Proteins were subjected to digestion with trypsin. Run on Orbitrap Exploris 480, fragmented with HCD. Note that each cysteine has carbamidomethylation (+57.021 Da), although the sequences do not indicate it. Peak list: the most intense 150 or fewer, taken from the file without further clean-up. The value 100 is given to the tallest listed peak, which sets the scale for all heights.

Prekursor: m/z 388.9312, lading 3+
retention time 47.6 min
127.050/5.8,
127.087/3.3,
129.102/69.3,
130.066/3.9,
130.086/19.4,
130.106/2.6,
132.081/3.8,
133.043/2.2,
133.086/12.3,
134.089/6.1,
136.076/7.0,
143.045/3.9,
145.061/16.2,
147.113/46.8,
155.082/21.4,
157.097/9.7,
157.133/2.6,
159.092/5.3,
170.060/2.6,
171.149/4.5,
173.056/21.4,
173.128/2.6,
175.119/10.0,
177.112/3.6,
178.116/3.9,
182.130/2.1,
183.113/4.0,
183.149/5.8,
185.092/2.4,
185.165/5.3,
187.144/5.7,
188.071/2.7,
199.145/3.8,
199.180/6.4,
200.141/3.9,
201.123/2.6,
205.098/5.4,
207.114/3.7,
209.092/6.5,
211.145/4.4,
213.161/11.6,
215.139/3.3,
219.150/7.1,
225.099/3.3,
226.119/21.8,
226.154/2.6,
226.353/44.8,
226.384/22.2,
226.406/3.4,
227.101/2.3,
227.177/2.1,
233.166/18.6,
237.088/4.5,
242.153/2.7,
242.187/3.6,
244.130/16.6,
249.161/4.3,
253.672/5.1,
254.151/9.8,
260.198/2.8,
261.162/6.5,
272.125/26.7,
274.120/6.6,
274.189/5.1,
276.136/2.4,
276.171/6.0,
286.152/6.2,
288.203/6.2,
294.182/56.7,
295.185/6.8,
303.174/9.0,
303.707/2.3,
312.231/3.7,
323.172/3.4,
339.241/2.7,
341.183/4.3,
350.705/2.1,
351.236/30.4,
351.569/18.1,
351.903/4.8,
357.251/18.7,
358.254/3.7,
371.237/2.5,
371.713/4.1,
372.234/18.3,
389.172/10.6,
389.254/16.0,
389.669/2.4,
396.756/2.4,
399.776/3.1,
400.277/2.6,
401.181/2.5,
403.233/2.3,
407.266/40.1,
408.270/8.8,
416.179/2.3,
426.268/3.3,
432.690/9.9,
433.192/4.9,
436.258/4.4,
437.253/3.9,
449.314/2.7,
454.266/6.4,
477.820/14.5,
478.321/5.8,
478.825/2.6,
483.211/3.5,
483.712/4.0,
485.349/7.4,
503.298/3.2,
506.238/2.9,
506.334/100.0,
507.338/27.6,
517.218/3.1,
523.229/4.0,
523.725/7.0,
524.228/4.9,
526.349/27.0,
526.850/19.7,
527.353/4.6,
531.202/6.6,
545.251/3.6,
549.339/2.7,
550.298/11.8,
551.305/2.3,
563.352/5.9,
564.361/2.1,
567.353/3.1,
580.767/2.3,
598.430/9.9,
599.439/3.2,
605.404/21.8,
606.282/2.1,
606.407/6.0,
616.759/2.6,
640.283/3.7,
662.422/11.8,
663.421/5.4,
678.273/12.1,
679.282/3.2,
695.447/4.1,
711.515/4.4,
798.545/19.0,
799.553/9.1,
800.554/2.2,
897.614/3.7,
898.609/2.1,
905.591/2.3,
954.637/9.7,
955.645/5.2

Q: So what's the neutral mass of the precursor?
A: It comes to 1163.772 Da, via (m/z − 1.00728) × 3.

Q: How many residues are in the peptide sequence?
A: It has 11 residues.

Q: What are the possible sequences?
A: LPGVSLLKPLK
Match probability: 90%

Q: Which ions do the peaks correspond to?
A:
129.102: y1-H2O
130.086: y1-NH3
130.106: y1-H2O iso1
147.113: y1
183.149: a2
211.145: b2
226.119: internal-GVS-H2O
242.187: y2-H2O
244.130: internal-GVS
254.151: internal-PGV
260.198: y2
339.241: y3-H2O
341.183: internal-PGVS
351.236: y10^3
351.569: y10^3 iso1
351.903: y10^3 iso2
357.251: y3
358.254: y3 iso1
399.776: y7^2
400.277: y7^2 iso1
436.258: b5-H2O
449.314: y8^2
454.266: b5
477.820: y9^2
478.321: y9^2 iso1
478.825: y9^2 iso2
485.349: y4
526.349: y10^2
526.850: y10^2 iso1
527.353: y10^2 iso2
549.339: b6-H2O
567.353: b6
598.430: y5
599.439: y5 iso1
662.422: b7-H2O
663.421: b7-H2O iso1
711.515: y6
798.545: y7
799.553: y7 iso1
800.554: y7 iso2
897.614: y8
898.609: y8 iso1
905.591: b9
954.637: y9
955.645: y9 iso1
Looks chimeric with: DGVVLFK, charge 2, m/z 389.23; its peaks: b2 173.056, b3 272.125, y2 294.182, y3 407.266, y4 506.334, y5 605.404